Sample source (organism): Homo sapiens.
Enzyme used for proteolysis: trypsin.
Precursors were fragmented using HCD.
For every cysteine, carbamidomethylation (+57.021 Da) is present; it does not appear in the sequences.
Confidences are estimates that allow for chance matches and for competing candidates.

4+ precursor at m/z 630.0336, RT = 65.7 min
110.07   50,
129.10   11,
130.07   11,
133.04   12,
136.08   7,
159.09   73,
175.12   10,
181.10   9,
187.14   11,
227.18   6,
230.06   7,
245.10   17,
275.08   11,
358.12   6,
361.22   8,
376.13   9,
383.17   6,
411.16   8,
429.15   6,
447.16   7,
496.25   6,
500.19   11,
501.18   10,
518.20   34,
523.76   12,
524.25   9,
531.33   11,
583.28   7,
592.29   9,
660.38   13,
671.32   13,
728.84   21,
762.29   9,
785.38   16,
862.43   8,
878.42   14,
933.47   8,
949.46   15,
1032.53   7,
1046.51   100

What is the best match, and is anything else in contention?
CNTAAPM[+15.9949]WLN[+0.9840]GTHPSSDEGIVSR (strong, 90%) / CNTAAP[+15.9949]MWLN[+0.9840]GTHPSSDEGIVSR (very weak, 10%)

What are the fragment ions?
175.12 y(1)+, 361.22 y(3)+, 531.33 y(5)+, 862.43 y(8)+, 949.46 y(9)+, 1046.51 y(10)+, 523.76 y(10)++, 592.29 y(11)++, 671.32 y(13)++, 728.84 y(14)++, 785.38 y(15)++, 878.42 y(16)++, 275.08 b(2)+, 376.13 b(3)+, 447.16 b(4)+, 518.20 b(5)+, 762.29 b(7)+, 583.28 y(11)-H2O++, 358.12 b(3)-H2O+, 429.15 b(4)-H2O+, 500.19 b(5)-H2O+, 501.18 b(5)-NH3+, 133.04 a(1)+, 245.10 internal-PM[+15.9949], 411.16 internal-N[+0.9840]GTH, 110.07 H immonium, 159.09 W immonium

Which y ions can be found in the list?
y1, y3, y5, y8, y9, y10, y11, y13, y14, y15 and y16.

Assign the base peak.
The m/z 1046.51 peak is y(10)+, meaning the last 10 residues (PSSDEGIVSR), charge 1+.

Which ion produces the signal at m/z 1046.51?
At m/z 1046.51 the ion is y(10)+, which denotes the last 10 residues (PSSDEGIVSR), charge 1+.

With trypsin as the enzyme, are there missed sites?
None.